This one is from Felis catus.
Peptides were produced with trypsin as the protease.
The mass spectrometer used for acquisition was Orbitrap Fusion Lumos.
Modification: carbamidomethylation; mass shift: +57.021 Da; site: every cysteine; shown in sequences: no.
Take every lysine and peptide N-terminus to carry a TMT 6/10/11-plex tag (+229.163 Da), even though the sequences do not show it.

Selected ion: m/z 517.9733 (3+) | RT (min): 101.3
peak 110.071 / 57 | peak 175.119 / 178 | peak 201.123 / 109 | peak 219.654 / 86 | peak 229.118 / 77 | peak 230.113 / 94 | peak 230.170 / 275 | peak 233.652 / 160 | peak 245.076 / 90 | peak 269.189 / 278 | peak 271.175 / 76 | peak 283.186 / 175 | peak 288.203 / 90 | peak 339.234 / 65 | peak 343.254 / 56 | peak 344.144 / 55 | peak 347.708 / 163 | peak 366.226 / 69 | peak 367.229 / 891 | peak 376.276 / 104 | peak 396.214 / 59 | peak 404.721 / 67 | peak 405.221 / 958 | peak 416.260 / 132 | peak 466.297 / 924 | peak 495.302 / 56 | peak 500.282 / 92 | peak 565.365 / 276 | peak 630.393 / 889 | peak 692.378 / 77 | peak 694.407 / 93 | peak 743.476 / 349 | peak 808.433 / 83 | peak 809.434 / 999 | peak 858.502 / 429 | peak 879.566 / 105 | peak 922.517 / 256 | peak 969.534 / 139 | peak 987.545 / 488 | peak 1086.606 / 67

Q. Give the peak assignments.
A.
- y_1, 175.119
- y_2, 288.203
- y_3, 416.260
- y_5, 630.393
- y_6, 743.476
- y_7, 858.502
- y_8, 987.545
- y_9, 1086.606
- b_1, 367.229
- b_2, 466.297
- b_2²⁺, 233.652
- b_3, 565.365
- b_3²⁺, 283.186
- b_4, 694.407
- b_4²⁺, 347.708
- b_5, 809.434
- b_5²⁺, 405.221
- b_6, 922.517
- y_2-NH3, 271.175
- y_4-NH3, 500.282
- y_8-H2O, 969.534
- b_5-H2O²⁺, 396.214
- a_1, 339.234
- int(VE-CO), 201.123
- int(VE), 229.118
- int(TQ), 230.113
- int(ED), 245.076
- int(VED), 344.144
- imm H, 110.071
- tag ion, 230.170

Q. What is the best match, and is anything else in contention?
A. HVVEDLITQIR
Certainty: 0.99

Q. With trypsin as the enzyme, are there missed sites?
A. Zero missed sites.

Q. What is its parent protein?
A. Neprilysin (MME, A0ABI7WS94), residues 437 to 447.

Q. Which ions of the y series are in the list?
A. y1, y2, y3, y5, y6, y7, y8 and y9.

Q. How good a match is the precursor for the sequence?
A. The error is -0.2 ppm, given a calculated m/z of 517.9734.